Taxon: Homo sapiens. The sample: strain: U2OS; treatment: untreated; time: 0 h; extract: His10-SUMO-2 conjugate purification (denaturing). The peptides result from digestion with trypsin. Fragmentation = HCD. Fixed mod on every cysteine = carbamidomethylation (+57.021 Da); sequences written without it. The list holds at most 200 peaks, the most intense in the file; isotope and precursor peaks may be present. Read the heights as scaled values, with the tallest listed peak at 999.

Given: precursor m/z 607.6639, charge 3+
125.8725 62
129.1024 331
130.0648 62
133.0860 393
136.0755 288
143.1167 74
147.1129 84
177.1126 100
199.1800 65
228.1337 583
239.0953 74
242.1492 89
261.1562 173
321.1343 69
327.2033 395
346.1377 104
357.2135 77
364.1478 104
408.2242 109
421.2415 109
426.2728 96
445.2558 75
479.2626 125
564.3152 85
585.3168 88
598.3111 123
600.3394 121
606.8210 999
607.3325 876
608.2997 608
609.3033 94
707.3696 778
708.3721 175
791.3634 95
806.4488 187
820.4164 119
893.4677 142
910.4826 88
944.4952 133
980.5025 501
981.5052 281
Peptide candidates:
1. VQVVSSLQSSVVEAFNK [0.99]
Mods: none
Molecular formula: C80H133N21O27
Error: +1.0 ppm
Share of listed intensity explained: 47%
Bond coverage: 12 of 16
Protein match: Zinc finger protein 532 (ZNF532, Q9HCE3)
Position in protein: 570-586
Protein's organism: Homo sapiens
Order not shown by the fragments: V1-Q2, L7-Q8, V12-E13
Matched peaks:
707.3696 → y6
228.1337 → b2
980.5025 → y9
327.2033 → b3
129.1024 → y1-H2O
981.5052 → y9 isotope
806.4488 → y7
708.3721 → y6 isotope
261.1562 → y2
893.4677 → y8
479.2626 → y4
600.3394 → b6
408.2242 → y3
426.2728 → b4
242.1492 → int(LQ)
910.4826 → b9-H2O
147.1129 → y1